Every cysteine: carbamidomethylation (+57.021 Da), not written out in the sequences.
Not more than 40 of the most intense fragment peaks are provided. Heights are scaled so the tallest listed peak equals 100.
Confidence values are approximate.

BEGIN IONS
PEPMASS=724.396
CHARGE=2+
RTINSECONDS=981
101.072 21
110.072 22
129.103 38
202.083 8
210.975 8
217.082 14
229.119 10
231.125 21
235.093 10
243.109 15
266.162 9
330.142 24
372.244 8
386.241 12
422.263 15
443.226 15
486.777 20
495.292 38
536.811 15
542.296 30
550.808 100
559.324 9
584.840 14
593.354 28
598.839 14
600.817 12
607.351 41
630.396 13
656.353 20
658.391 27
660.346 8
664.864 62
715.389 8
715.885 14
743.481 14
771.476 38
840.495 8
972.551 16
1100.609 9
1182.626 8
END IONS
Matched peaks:
101.072,Q immonium
110.072,H immonium
202.083,internal-SN
217.082,y2-H2O+
229.119,internal-LD
235.093,y2+
243.109,internal-NQ
266.162,b2+
330.142,internal-SNQ
386.241,b6++
422.263,b3+
443.226,internal-ISNQ
486.777,b8++
542.296,b4-NH3+
550.808,b9++
559.324,b4+
598.839,b10-NH3++
607.351,b10++
630.396,a5+
656.353,b11-NH3++
658.391,b5+
660.346,y11++
664.864,b11++
715.389,precursor-H2O++
715.885,precursor-NH3++
743.481,a6+
771.476,b6+
840.495,b7-H2O+
972.551,b8+
1100.609,b9+
1182.626,y10+
Candidate: KHRHVISNQLDT (99%)
PTMs: none
Chemical formula: C61H102N22O19
Bond coverage: 10 of 11
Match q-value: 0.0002
Measured neutral mass: 1446.777 Da
Order taken from the database: S7-N8

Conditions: The biological source of the sample is Macrostomum lignano. The sample: strain: DV1; material: tail tissue; extract: deglycosylated. The digesting enzyme was Lys-N. Spectra were recorded on Q Exactive using HCD fragmentation.